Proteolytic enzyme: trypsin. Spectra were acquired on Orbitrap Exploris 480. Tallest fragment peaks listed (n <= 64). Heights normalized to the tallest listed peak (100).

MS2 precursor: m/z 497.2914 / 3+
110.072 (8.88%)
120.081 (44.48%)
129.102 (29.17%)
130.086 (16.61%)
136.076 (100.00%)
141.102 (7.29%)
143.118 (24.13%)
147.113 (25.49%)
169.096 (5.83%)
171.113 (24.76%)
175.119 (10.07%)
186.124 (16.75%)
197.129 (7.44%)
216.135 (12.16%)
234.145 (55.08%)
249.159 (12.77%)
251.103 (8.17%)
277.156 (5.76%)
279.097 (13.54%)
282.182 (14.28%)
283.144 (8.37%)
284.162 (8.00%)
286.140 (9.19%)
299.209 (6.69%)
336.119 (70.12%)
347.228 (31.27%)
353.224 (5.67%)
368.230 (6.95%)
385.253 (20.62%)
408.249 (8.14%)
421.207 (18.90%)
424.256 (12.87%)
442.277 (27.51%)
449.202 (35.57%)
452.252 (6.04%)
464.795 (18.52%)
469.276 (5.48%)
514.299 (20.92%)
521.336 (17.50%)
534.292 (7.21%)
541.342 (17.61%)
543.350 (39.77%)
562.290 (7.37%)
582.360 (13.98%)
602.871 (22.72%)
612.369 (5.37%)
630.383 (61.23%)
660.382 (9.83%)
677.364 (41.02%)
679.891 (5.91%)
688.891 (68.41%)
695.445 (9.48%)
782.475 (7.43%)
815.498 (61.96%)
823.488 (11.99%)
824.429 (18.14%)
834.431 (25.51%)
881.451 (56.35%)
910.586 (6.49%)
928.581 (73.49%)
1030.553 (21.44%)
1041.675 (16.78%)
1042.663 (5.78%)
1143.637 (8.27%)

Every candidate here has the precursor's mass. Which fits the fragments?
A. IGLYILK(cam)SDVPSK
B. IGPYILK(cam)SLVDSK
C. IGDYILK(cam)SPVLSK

IGDYILK(cam)SPVLSK, choice C.

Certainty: 90%
Fragment annotation: 129.102 y1-H2O | 130.086 y1-NH3 | 136.076 imm(Y) | 143.118 a2 | 147.113 y1 | 171.113 b2 | 197.129 int(PV) | 216.135 y2-H2O | 234.145 y2 | 249.159 int(YI-CO) | 251.103 int(DY-CO) | 277.156 int(YI) | 279.097 int(DY) | 284.162 int(SPV) | 286.140 b3 | 299.209 int(LK(cam)) | 336.119 int(GDY) | 347.228 y3 | 408.249 y7^2+ | 421.207 a4 | 449.202 b4 | 464.795 y8^2+ | 469.276 int(K(cam)SPV) | 521.336 y9^2+ | 534.292 a5 | 543.350 y5 | 562.290 b5 | 602.871 y10^2+ | 612.369 y6-H2O | 630.383 y6 | 660.382 y11^2+ | 679.891 y12-H2O^2+ | 688.891 y12^2+ | 815.498 y7 | 928.581 y8 | 1041.675 y9 | 1143.637 b10